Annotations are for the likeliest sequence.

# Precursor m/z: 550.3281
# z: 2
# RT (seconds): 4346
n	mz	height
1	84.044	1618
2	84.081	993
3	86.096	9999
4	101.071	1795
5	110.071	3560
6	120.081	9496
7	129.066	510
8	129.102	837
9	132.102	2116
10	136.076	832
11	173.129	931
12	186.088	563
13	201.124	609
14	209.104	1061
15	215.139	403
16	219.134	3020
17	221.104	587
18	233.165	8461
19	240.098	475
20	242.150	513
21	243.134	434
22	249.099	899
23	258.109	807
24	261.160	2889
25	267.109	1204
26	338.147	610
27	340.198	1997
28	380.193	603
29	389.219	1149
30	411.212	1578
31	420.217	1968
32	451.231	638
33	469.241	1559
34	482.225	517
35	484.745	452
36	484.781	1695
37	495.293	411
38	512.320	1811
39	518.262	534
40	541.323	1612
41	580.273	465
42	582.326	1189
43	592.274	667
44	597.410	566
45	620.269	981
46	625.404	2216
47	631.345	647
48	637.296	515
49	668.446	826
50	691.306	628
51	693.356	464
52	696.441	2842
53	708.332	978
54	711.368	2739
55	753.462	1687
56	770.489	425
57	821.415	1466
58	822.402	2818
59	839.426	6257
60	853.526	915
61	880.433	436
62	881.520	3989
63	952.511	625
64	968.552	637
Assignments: y1 132.10, y2 219.13, b4 512.32, b5 625.40, b6 696.44, b7 753.46, b8 881.52, b9 968.55, b9^2 484.78, y2-18 201.12, b4-17 495.29, a5 597.41, a6 668.45, a8 853.53, p-18^2 541.32, int. LAG 242.15, E-18 immonium 84.04, L/I immonium 86.10, Q immonium 101.07
Candidates:
#1 RLLELAGQSL (0.99)
Molecular formula: C48H86N14O15
Calculated monoisotopic mass: 1098.6397 Da
Mass error: +1.8 ppm
Backbone bonds with an ion: 6 of 9
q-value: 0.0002
Likely interfering peptide: FIQEIEHAL, charge 2, m/z 550.29; its peaks: b2 261.16, y3 340.20, b3 389.22, y4 469.24, b4 518.26, y5 582.33, b5 631.35, y6 711.37, y7 839.43, y8 952.51

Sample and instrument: Origin (species): Homo sapiens. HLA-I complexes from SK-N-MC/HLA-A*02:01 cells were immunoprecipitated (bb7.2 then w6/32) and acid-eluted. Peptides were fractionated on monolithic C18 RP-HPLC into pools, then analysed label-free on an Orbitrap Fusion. A protease was not used on the sample before the peptides were measured. Which instrument and fragmentation? Orbitrap Fusion and HCD.